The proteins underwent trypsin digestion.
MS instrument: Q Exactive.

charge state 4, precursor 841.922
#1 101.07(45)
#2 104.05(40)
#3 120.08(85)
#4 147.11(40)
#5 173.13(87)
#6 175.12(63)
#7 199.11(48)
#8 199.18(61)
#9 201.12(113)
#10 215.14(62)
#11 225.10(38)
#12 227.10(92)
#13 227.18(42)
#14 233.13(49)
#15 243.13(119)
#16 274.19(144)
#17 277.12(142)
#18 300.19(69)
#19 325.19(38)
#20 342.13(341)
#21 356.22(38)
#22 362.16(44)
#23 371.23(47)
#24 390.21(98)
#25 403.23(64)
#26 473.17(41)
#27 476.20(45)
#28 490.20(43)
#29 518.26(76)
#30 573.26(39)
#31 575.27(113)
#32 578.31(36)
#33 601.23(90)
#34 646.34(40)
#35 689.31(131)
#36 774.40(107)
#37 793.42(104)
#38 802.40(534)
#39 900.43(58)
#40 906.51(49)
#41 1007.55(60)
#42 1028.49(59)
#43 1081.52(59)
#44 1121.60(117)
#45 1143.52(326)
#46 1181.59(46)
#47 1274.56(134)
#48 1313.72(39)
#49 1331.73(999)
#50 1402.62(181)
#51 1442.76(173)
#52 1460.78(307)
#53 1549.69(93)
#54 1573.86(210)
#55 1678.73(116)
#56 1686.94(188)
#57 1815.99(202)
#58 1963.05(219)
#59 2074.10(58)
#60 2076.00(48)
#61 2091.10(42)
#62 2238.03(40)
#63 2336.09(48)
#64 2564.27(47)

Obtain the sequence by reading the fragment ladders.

Precursor: m/z 841.922; charge: 4+; neutral mass: 3363.659 Da.

Reading the y ions from the C-terminus, with water plus a proton (19.018) as the start:
y1 175.12: +156.10 = R
y2 274.19: +99.07 = V
y3 403.23: +129.04 = E
y4 518.26: +115.03 = D
y6 793.42: +275.16 = tentatively F + K, order unknown
y7 906.51: +113.09 = L/I
y8 1007.55: +101.04 = T
y9 1121.60: +114.05 = N
y11 1331.73: +210.13 = tentatively L/I + P, order unknown
y12 1460.78: +129.05 = E
y13 1573.86: +113.08 = L/I
y14 1686.94: +113.08 = L/I
y15 1815.99: +129.05 = E
y16 1963.05: +147.06 = F
y17 2091.10: +128.05 = Q
Subtract the last y ion from the whole peptide (MH+): 1273.57 = residues not identified by this step

b ions read from the N-terminal end; the starting point is a proton (1.007):
b2 225.10: +224.09 = tentatively H + S, order unknown
b3 362.16: +137.06 = H
b4 476.20: +114.04 = N
b5 575.27: +99.07 = V
b 689.31: +114.04 = maybe N, or G + G
b 802.40: +113.09 = L/I
b 1028.49: +226.09 = tentatively E + P, order unknown
b 1143.52: +115.03 = D
b 1274.56: +131.04 = M
b 1402.62: +128.06 = Q
b 1549.69: +147.07 = F
b 1678.73: +129.04 = E

Sequence with mass gaps: {224.09}HNV{114.04}L{226.09}DMQFELLE{210.13}NTL{275.16}DEVR. I and L are not distinguished.

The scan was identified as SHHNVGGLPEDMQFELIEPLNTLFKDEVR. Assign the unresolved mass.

224.09 = SH (calculated 224.091)
114.04 = GG (calculated 114.043)
226.09 = PE (calculated 226.095)
210.13 = PL (calculated 210.137)
275.16 = FK (calculated 275.163)
The peptide's calculated mass is 3363.656 Da.

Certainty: almost certain
What each peak is:
101.07: imm(Q)
104.05: imm(M)
120.08: imm(F)
175.12: y1
199.11: int PE-CO
199.18: int LI-CO
215.14: int TL
225.10: b2
227.10: int PE
227.18: int LI
243.13: int EL
274.19: y2
277.12: int FE
325.19: int PLN
342.13: int PED
356.22: int ELI
362.16: b3
403.23: y3
473.17: int PEDM
476.20: b4
518.26: y4
575.27: b5
601.23: int PEDMQ
689.31: b7
774.40: a8
793.42: y6
802.40: b8
906.51: y7
1007.55: y8
1028.49: b10
1121.60: y9
1143.52: b11
1274.56: b12
1313.72: y11-H2O
1331.73: y11
1402.62: b13
1442.76: y12-H2O
1460.78: y12
1549.69: b14
1573.86: y13
1678.73: b15
1686.94: y14
1815.99: y15
1963.05: y16
2074.10: y17-NH3
2091.10: y17